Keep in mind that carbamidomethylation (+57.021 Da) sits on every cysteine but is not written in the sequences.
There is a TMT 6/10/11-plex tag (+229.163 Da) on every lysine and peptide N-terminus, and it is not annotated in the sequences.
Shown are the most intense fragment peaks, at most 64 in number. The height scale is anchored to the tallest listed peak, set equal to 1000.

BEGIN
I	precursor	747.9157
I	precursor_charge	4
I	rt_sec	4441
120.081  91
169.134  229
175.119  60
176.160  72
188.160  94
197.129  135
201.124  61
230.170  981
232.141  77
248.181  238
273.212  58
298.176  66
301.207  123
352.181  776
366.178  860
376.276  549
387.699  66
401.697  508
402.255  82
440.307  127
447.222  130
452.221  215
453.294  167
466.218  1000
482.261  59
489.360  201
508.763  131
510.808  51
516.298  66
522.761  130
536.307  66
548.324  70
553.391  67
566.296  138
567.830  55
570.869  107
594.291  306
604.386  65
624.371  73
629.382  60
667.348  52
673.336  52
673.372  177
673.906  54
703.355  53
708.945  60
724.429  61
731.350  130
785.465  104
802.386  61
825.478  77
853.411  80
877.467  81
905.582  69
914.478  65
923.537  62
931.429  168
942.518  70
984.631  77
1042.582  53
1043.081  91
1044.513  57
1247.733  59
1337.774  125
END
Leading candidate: GCFHAEIVPVTTTVLNDKGDK
Conf.: 0.99
Calculated monoisotopic mass: 2987.6359 Da | Precursor mass error: -0.7 ppm | Source protein: 3-ketoacyl-CoA thiolase B, peroxisomal (Acaa1b, Q8VCH0) | Neutral mass: 2987.634 Da | Residues whose order the peaks leave open: G1-C2, P9-V10, G19-D20
Fragment annotation:
ion	m/z
imm F	120.081
int. VP-CO	169.134
int. VP	197.129
int. VT	201.124
cleaved tag	230.170
int. PVT	298.176
b4^2+	366.178
y1	376.276
b5^2+	401.697
b2	447.222
y4^2+	453.294
b6^2+	466.218
y5^2+	510.808
b7^2+	522.761
y3	548.324
a3	566.296
y6^2+	567.830
b3	594.291
y7^2+	624.371
y8^2+	673.906
a4	703.355
y9^2+	724.429
b4	731.350
b5	802.386
y11^2+	825.478
y4	905.582
y13^2+	923.537
b6	931.429
b7	1044.513
y7	1247.733

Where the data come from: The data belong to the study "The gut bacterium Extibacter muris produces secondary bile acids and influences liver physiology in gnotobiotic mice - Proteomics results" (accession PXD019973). Sample: Mus musculus. The proteins underwent trypsin digestion. MS instrument: Q Exactive HF.